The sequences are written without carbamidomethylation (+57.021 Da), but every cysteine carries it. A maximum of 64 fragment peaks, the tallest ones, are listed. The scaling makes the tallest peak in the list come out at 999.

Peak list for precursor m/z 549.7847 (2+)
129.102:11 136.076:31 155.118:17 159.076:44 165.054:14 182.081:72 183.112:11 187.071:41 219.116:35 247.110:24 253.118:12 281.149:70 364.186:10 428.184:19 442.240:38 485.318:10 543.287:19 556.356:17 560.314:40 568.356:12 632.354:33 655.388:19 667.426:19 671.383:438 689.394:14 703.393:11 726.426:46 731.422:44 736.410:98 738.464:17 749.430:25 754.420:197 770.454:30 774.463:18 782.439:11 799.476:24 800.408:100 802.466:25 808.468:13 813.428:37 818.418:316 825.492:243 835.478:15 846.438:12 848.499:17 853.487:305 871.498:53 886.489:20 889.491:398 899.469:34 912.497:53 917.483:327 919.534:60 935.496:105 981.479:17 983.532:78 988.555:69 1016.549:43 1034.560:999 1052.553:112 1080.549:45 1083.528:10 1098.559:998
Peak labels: 1098.559: precursor, 671.383: b6, 889.491: a8, 917.483: b8, 818.418: b7, 853.487: b8-CH4SO, 754.420: b7-CH4SO, 800.408: b7-H2O, 983.532: y8, 182.081: y1, 281.149: y2, 919.534: y8-CH4SO, 912.497: y7, 159.076: a2, 187.071: b2, 442.240: b4, 813.428: y6, 899.469: b8-H2O, 136.076: imm. Y, 749.430: y6-CH4SO, 428.184: y3, 543.287: b5, 848.499: y7-CH4SO, 364.186: y3-CH4SO, 485.318: int VRTK
Proposed peptide: DAVRTKM[+15.9949]VY
Match confidence: 99%
Other candidates: none found
Modified residues: oxidation on M7
Chemical formula: C47H79N13O15S
Calculated mass: 1097.5539 Da
Precursor error: +0.8 ppm
Explained intensity: 61%
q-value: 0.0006
Neutral mass: 1097.555 Da

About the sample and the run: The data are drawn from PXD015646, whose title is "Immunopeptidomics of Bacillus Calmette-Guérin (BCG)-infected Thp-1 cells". Sample conditions: organism: Homo sapiens infected with Mycobacterium bovis BCG; strain: THP-1; material: macrophage-like cells (PMA-differentiated); treatment: infection with BCG-GFP; extract: HLA class I-bound peptides (W6/32 immunoprecipitation); fraction: pooled even HPLC fractions. The workflow contained no protease digestion step. Mass spectrometer used: Orbitrap Fusion Lumos.